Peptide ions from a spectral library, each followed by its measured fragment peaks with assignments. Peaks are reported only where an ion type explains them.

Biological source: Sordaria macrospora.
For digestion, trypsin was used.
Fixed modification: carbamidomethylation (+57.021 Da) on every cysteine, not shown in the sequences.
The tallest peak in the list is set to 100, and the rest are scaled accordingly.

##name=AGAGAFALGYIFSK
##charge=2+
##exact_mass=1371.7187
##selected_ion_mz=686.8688
m/z;height [%];assignment
101.069;12;a2
120.081;63;immonium F
129.065;38;b2
129.102;40;y1-H2O
130.087;13;y1-NH3
136.076;52;immonium Y
147.113;29;y1
186.087;25;internal-GAG
200.104;23;b3
219.113;7;internal-AF
229.129;26;a4
234.144;32;y2
257.123;45;b4
276.135;14;internal-GAF
300.164;58;a5
328.161;28;b5
334.176;26;internal-LGY
381.213;78;y3
494.294;17;y4
528.262;10;b7-H2O
657.351;8;y5
714.382;100;y6
827.463;53;y7
898.500;63;y8
1045.557;35;y9
$$$$
Conf.: 99%

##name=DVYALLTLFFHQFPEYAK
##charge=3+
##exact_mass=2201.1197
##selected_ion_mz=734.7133
m/z;height [%];assignment
185.127;5;internal-AL
187.107;100;a2
187.143;5;internal-LT-CO
197.129;4;internal-LT-H2O
199.180;6;internal-LL-CO
201.121;3;y2-NH3
207.112;19;internal-YA-CO
215.102;27;b2
215.139;7;internal-LT
218.150;12;y2
227.102;7;internal-PE
227.175;3;internal-LL
235.107;24;internal-YA
348.192;12;internal-YAL
378.164;28;b3
381.210;9;y3
390.164;3;internal-PEY
449.200;17;b4
560.261;3;internal-FFHQ
607.307;32;y5
754.375;22;y6
865.403;8;y7-NH3
882.439;12;y7
1019.488;28;y8
1166.564;18;y9
1313.623;22;y10
1527.746;14;y12
$$$$
Conf.: 99%

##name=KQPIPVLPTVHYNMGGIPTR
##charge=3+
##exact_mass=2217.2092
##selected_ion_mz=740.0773
m/z;height [%];assignment
169.134;16;internal-PV-CO
175.119;4;y1
183.149;17;internal-PI-CO
197.128;30;internal-PV
211.144;12;internal-PI
239.150;31;b2-H2O
240.132;25;b2-NH3
257.161;17;b2
308.197;4;internal-PIP
310.212;22;internal-IPV
339.204;5;internal-QPI
356.194;4;y3-NH3
373.220;9;y3
407.265;13;internal-PIPV
435.235;2;internal-PTVH
450.269;6;b4-NH3
467.300;5;b4
520.347;6;internal-PIPVL
573.277;2;y10(2+)
600.346;9;y6
607.382;3;internal-PVLPTV
731.387;8;y7
776.501;3;b7
845.425;22;y8
1008.497;28;y9
1073.674;3;b10
1145.552;32;y10
1244.612;4;y11
1345.670;4;y12
1442.717;100;y13
1555.805;13;y14
1751.922;33;y16
$$$$
Conf.: 99%

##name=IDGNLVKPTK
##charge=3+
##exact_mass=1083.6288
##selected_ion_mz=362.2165
m/z;height [%];assignment
84.081;10;immonium K-NH3
86.097;100;immonium L/I
87.056;10;immonium N
88.040;5;immonium D
116.070;3;y2-NH3(2+)
129.102;13;y1-H2O
130.087;5;y1-NH3
145.061;3;internal-DG-CO
147.113;9;y1
172.072;6;internal-GN
173.056;6;internal-DG
199.108;2;internal-PT
200.140;2;internal-NL-CO
201.124;3;a2
226.155;2;internal-KP
228.134;1;internal-NL
228.170;2;internal-VK
229.119;3;b2
248.160;5;y2
285.157;3;internal-GNL
287.099;20;internal-DGN
327.202;8;y3-H2O
343.235;2;y6(2+)
345.213;39;y3
372.187;4;a4
400.183;8;b4
428.765;6;y8(2+)
455.299;4;y4-H2O
473.307;14;y4
477.767;2;y9-NH3(2+)
486.280;8;y9(2+)
572.377;21;y5
685.461;11;y6
782.473;1;y7-NH3
799.504;1;y7
$$$$
Conf.: 99%